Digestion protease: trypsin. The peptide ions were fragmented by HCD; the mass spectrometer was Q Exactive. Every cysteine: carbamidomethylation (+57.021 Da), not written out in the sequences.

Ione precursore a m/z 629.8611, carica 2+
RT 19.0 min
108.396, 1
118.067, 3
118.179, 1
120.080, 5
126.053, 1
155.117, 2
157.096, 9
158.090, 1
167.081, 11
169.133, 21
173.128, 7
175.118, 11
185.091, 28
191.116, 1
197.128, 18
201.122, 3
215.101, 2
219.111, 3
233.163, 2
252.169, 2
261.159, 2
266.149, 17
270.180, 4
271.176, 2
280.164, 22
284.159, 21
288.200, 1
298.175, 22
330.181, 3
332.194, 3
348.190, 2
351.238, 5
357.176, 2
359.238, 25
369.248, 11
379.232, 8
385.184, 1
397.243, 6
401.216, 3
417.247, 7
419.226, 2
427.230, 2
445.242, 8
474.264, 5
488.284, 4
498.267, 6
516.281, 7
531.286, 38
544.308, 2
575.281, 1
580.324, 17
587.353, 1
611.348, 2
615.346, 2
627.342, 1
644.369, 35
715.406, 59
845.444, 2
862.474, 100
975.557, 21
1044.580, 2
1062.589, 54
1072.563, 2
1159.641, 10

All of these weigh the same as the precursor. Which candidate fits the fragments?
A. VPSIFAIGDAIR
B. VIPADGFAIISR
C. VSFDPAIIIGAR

Which one? A, VPSIFAIGDAIR.

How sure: 0.99
Fragment ions: [(120.080, "F immonium"), (157.096, "PS-CO internal"), (158.090, "y1-NH3"), (167.081, "PS-H2O internal"), (169.133, "a2"), (173.128, "SI-CO internal"), (175.118, "y1"), (185.091, "PS internal"), (191.116, "FA-CO internal"), (197.128, "b2"), (201.122, "SI internal"), (219.111, "FA internal"), (233.163, "IF-CO internal"), (261.159, "IF internal"), (266.149, "b3-H2O"), (271.176, "y2-NH3"), (280.164, "PSI-H2O internal"), (284.159, "b3"), (288.200, "y2"), (298.175, "PSI internal"), (330.181, "SIF-H2O internal"), (332.194, "IFA internal"), (348.190, "SIF internal"), (357.176, "AIGD internal"), (359.238, "y3"), (369.248, "a4"), (379.232, "b4-H2O"), (397.243, "b4"), (419.226, "SIFA internal"), (445.242, "PSIF internal"), (474.264, "y4"), (488.284, "y9++"), (516.281, "PSIFA internal"), (531.286, "y5"), (544.308, "b5"), (580.324, "y11++"), (587.353, "a6"), (615.346, "b6"), (627.342, "y6-NH3"), (644.369, "y6"), (715.406, "y7"), (845.444, "y8-NH3"), (862.474, "y8"), (975.557, "y9"), (1044.580, "y10-H2O"), (1062.589, "y10"), (1159.641, "y11")]